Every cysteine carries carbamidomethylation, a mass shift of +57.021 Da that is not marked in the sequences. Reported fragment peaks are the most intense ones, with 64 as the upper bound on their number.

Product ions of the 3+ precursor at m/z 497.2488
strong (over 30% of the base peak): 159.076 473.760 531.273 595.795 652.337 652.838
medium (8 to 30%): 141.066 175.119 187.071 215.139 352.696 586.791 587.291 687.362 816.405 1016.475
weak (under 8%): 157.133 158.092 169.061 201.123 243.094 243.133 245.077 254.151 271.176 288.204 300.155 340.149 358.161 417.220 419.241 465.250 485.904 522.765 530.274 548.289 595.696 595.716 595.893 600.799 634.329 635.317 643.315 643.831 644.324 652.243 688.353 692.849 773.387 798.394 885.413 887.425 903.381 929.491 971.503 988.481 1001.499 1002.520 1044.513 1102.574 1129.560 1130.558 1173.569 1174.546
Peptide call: DALEDLEREMIR (prob. 0.99)
Mods: none | Calculated mass: 1488.7242 Da | Backbone bonds with an ion: 10 of 11 | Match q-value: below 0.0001 | Measured neutral mass: 1488.725 Da
Matched peaks:
158.092: y1-NH3
159.076: a2
169.061: b2-H2O
175.119: y1
187.071: b2
215.139: int(LE-CO)
243.133: int(LE)
245.077: int(ED)
271.176: y2-NH3
288.204: y2
300.155: b3
340.149: int(LED-H2O)
352.696: y5++
358.161: int(LED)
417.220: y6++
419.241: y3
465.250: y7-NH3++
473.760: y7++
522.765: y8-NH3++
530.274: y4-H2O
531.273: y8++
548.289: y4
586.791: y9-H2O++
587.291: y9-H2O++ iso1
595.795: y9++
652.337: y10++
652.838: y10++ iso1
687.362: y5-NH3
816.405: y6-NH3
929.491: y7-NH3
1044.513: y8-NH3

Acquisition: Recorded for this sample: organism: Bdellovibrio bacteriovorus; material: cells; extract: whole cell extract; method: Q Exactive, HCD, 120 min gradient. Proteins were proteolysed with trypsin. The spectra were recorded with HCD fragmentation.